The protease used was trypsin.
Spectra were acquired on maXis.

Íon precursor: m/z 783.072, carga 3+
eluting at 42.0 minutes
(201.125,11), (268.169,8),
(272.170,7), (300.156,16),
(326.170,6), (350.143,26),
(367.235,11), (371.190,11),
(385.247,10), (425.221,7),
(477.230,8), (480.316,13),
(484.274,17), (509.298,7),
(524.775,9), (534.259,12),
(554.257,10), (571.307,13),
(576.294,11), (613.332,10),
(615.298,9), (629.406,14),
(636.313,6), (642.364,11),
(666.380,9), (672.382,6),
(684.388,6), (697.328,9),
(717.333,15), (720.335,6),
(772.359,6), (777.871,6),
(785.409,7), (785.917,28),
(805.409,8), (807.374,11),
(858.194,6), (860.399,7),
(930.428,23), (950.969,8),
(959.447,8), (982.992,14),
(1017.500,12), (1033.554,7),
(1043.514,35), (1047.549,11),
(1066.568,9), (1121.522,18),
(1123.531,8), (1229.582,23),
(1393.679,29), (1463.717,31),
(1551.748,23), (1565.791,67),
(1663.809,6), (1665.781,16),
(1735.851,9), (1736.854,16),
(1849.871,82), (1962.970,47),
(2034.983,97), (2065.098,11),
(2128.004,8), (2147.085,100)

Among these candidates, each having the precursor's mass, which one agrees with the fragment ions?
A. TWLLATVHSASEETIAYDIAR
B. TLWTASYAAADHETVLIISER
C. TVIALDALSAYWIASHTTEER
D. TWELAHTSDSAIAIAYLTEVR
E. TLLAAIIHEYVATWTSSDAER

(C)
b and y ions that find a matching peak: 0 for A, 0 for B, 15 for C, 0 for D and 0 for E.

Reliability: 99%
Peak identities: y4 534.259 | y6 772.359 | y8 930.428 | y9 1043.514 | y10 1229.582 | y10^2 615.298 | y12 1463.717 | y14 1663.809 | y16 1849.871 | y17 1962.970 | y18^2 1017.500 | y19 2147.085 | b2 201.125 | b4 385.247 | b7 684.388 | b4-H2O 367.235 | b5-H2O 480.316 | b7-H2O 666.380 | int ALD 300.156 | int ALDA 371.190